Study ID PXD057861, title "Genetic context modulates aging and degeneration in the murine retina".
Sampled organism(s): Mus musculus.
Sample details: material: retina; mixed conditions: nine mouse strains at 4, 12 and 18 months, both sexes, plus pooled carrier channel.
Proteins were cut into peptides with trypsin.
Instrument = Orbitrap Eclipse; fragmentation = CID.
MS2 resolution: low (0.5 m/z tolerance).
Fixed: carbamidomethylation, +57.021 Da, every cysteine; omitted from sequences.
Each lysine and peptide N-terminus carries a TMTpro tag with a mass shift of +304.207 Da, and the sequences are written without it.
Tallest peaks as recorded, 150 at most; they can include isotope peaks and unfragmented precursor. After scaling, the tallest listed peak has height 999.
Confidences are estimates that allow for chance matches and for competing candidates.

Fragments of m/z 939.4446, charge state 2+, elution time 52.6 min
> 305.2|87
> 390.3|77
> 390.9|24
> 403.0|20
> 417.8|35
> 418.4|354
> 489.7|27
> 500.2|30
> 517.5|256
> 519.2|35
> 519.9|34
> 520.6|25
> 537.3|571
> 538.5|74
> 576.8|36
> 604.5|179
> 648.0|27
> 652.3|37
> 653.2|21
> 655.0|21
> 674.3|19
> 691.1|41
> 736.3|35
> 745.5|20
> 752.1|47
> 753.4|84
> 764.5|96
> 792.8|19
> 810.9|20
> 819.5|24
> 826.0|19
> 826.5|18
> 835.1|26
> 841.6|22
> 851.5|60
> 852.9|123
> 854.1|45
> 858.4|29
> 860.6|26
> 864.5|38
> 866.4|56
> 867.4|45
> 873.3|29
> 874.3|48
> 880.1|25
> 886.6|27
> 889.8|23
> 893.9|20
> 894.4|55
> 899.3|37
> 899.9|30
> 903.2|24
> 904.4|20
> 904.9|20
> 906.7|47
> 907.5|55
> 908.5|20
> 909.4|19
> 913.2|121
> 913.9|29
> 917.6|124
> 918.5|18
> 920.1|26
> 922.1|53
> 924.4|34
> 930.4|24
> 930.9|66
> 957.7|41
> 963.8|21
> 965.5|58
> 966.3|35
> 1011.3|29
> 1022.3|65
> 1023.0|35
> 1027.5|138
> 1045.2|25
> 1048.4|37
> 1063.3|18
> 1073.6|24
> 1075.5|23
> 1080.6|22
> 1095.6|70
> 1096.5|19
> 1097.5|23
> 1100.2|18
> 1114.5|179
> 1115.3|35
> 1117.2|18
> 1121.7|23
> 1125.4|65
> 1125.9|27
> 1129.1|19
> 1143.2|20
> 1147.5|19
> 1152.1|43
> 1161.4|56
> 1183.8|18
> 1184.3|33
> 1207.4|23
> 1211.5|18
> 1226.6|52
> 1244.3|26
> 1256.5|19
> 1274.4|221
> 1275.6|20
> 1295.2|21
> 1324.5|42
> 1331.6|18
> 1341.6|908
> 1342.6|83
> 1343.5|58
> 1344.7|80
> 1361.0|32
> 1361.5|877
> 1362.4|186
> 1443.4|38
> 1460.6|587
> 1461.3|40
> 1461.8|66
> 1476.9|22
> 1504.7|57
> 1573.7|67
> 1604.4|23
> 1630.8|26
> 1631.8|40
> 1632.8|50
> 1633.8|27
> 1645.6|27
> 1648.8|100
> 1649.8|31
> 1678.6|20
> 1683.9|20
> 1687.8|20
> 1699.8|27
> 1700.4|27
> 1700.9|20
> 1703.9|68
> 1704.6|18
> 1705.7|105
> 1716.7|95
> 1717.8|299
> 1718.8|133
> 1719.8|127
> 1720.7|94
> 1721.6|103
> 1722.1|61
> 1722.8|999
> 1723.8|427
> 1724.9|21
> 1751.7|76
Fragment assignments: 537.3 [y4], 652.3 [y5 +D], 753.4 [y6 +T], 913.2 [y7 +C], 1027.5 [y8 +N], 1114.5 [y9 +S], 1274.4 [y10 +C], 1361.5 [y11 +S], 1460.6 [y12 +V], 418.4 [b1 +L], 517.5 [b2 +V], 604.5 [b3 +S], 764.5 [b4 +C], 851.5 [b5 +S], 965.5 [b6 +N], 1226.6 [b8 +CT], 1341.6 [b9 +D], 1504.7 [b10 +Y], 1632.8 [b11 +Q], 1703.9 [b12 +A], 1256.5 [y10-H2O], 1324.5 [b9-NH3], 390.3 [a1], 653.2 [y5 M+1], 1115.3 [y9 M+1], 1275.6 [y10 M+1], 1342.6 [b9 M+1], 1362.4 [y11 M+1], 1633.8 [b11 M+1]
Best hit: LVSCSNCTDYQAR (confidence 99%)
Mods: only the fixed ones; Calculated monoisotopic mass: 1876.8732 Da; Intensity explained: 46%; Bond coverage: 12 of 12; Protein match: Serine--tRNA ligase, cytoplasmic (Sars1, P26638); Taxon: Mus musculus; Order not shown by the fragments: none